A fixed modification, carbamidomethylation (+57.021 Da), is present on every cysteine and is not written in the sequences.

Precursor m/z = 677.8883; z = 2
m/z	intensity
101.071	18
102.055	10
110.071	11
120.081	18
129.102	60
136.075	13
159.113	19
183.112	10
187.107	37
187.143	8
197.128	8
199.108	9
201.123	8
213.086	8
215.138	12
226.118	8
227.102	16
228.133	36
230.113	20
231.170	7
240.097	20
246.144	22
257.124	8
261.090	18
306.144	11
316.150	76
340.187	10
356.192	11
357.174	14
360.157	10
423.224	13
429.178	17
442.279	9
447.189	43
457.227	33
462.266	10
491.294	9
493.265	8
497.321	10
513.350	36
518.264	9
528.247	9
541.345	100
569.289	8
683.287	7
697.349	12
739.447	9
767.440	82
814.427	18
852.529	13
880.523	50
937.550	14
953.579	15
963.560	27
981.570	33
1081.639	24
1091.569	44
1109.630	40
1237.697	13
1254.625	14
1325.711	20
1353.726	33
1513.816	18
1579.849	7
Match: RALTVPELTQQV
Assignment confidence: 99%
Formula: C59H103N17O19
Calculated monoisotopic mass: 1353.7616 Da
Precursor mass error: +0.3 ppm
Organism: Mus musculus
Observed mass: 1353.762 Da
Stretches of unproven order: R1-T4, P6-E7
Ion assignments:
101.071	18	immonium Q
102.055	10	immonium E
110.071	11	?
120.081	18	?
129.102	60	?
136.075	13	?
159.113	19	?
183.112	10	?
187.107	37	?
187.143	8	?
197.128	8	?
199.108	9	?
201.123	8	?
213.086	8	?
215.138	12	?
226.118	8	?
227.102	16	?
228.133	36	y2-H2O
230.113	20	?
231.170	7	?
240.097	20	?
246.144	22	y2
257.124	8	?
261.090	18	?
306.144	11	?
316.150	76	?
340.187	10	int. PEL
356.192	11	y3-H2O
357.174	14	y3-NH3
360.157	10	?
423.224	13	?
429.178	17	?
442.279	9	b4
447.189	43	?
457.227	33	?
462.266	10	?
491.294	9	b9++
493.265	8	?
497.321	10	?
513.350	36	a5
518.264	9	?
528.247	9	?
541.345	100	b5
569.289	8	int. PELTQ
683.287	7	?
697.349	12	int. PELTQQ
739.447	9	a7
767.440	82	b7
814.427	18	y7
852.529	13	a8
880.523	50	b8
937.550	14	?
953.579	15	a9
963.560	27	b9-H2O
981.570	33	b9
1081.639	24	a10
1091.569	44	?
1109.630	40	b10
1237.697	13	b11
1254.625	14	?
1325.711	20	?
1353.726	33	?
1513.816	18	?
1579.849	7	?

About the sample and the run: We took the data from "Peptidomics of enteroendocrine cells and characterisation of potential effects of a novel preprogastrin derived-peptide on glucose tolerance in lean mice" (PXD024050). Material from Mus musculus was analysed. A protease was not used on the sample before the peptides were measured. Instrument used: Q Exactive.